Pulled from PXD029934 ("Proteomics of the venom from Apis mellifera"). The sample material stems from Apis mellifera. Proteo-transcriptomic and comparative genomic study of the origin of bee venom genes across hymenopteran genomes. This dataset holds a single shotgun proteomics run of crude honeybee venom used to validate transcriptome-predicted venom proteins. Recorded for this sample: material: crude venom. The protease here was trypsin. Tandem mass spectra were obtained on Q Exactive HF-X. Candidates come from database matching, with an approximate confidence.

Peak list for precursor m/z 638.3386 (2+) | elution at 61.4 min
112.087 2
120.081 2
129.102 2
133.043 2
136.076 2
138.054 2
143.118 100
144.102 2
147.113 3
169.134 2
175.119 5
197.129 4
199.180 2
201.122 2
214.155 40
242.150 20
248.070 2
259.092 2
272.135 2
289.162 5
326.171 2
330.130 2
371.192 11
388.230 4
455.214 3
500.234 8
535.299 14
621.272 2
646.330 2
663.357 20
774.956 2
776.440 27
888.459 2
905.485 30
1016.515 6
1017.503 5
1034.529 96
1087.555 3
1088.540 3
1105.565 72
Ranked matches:
1) (cam)-IAEELQFVNR [0.70]
Measured neutral mass: 1274.663 Da
Peak assignments: 143.118: a1, 1034.529: y8, 1105.565: y9, 214.155: a2, 905.485: y7, 776.440: y6, 242.150: b2, 663.357: y5, 535.299: y4, 371.192: b3, 500.234: b4, 1016.515: y8-H2O, 1017.503: y8-NH3, 175.119: y1, 289.162: y2, 388.230: y3, 1088.540: y9-NH3, 1087.555: y9-H2O, 646.330: y5-NH3, 330.130: AEE internal, 259.092: EE internal, 272.135: y2-NH3, 112.087: Imm-R-NH3, 120.081: Imm-F